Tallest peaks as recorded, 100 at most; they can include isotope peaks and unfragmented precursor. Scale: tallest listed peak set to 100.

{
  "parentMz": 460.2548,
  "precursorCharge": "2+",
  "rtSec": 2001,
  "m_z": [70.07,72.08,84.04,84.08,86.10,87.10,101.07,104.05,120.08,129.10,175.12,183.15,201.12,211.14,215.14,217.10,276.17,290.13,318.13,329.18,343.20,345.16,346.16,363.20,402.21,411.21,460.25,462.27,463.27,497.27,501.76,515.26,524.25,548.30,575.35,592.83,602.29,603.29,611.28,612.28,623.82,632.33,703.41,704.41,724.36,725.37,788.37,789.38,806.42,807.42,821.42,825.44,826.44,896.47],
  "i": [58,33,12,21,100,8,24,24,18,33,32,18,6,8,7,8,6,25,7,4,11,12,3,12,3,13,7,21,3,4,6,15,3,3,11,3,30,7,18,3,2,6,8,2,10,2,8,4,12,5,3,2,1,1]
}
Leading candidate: ICQIVSTR
Estimated confidence: 99%
Chemical formula: C38H70N12O12S
Mass error: -0.7 ppm
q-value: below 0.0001
From protein: Hexokinase-2 (Hk2, O08528)
Position in protein: 374-381
Taxon: Mus musculus
Neutral mass: 918.495 Da
Interpreted peaks: 72.08 V immonium, 84.04 Q-NH3 immonium, 86.10 L/I immonium, 87.10 L/I immonium isotope, 101.07 Q immonium, 175.12 y1, 217.10 b2, 276.17 y2, 343.20 y6-H2O^2+, 345.16 b3, 346.16 b3 isotope, 363.20 y3, 460.25 p^2+, 462.27 y4, 463.27 y4 isotope, 575.35 y5, 703.41 y6, 704.41 y6 isotope, 789.38 y7-NH3, 806.42 y7, 807.42 y7 isotope

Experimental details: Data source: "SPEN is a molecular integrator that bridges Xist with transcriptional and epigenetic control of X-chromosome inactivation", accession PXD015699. The sample was obtained from Mus musculus. Recorded for this sample: material: nuclear extract; extract: GFP-trap immunoprecipitate. The protease used was trypsin. For these measurements the instrument was Q Exactive HF-X and fragmentation was done by HCD.